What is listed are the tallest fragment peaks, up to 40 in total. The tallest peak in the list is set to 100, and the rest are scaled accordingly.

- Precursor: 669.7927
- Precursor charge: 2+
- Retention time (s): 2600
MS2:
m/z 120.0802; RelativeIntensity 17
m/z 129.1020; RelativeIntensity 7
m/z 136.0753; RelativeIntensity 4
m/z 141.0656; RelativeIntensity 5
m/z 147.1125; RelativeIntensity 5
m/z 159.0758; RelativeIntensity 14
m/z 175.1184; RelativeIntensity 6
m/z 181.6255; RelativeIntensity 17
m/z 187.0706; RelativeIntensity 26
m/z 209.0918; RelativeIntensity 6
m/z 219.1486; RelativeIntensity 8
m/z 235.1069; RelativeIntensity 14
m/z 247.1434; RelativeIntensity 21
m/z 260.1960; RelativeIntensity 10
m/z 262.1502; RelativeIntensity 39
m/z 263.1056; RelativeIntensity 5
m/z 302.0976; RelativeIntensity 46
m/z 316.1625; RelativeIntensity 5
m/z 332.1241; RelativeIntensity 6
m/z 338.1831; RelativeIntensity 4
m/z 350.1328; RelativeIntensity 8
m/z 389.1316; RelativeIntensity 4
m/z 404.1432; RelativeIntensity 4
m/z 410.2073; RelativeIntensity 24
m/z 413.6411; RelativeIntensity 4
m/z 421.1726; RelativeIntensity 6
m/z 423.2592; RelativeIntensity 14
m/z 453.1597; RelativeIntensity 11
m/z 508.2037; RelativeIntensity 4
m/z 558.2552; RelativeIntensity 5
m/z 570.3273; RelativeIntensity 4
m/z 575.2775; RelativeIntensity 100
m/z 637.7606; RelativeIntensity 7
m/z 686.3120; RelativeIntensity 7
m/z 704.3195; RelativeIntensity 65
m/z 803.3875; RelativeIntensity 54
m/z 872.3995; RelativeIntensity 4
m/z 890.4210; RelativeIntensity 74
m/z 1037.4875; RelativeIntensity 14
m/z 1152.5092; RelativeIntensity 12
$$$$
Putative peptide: GEDFSVEPTDSR
Estimated confidence: confident
Calculated monoisotopic mass: 1337.5735 Da | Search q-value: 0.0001 | Specificity: one end was not made by the enzyme
Peaks accounted for: 120.0802 imm(F), 159.0758 a2, 175.1184 y1, 187.0706 b2, 235.1069 int FS, 262.1502 y2, 302.0976 b3, 332.1241 int DFS-H2O, 350.1328 int DFS, 558.2552 y5-NH3, 575.2775 y5, 686.3120 y6-H2O, 704.3195 y6, 803.3875 y7, 890.4210 y8, 1037.4875 y9, 1152.5092 y10

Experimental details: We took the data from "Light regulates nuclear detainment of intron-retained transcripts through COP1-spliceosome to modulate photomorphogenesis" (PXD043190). Source organism: Arabidopsis thaliana. Experimental condition: genotype: DCS1 overexpression (YFP tag); treatment: immunoprecipitation bait DCS1 (YFP tag). Protease for the digest: trypsin. Spectra were acquired by HCD fragmentation; the instrument was Orbitrap Fusion.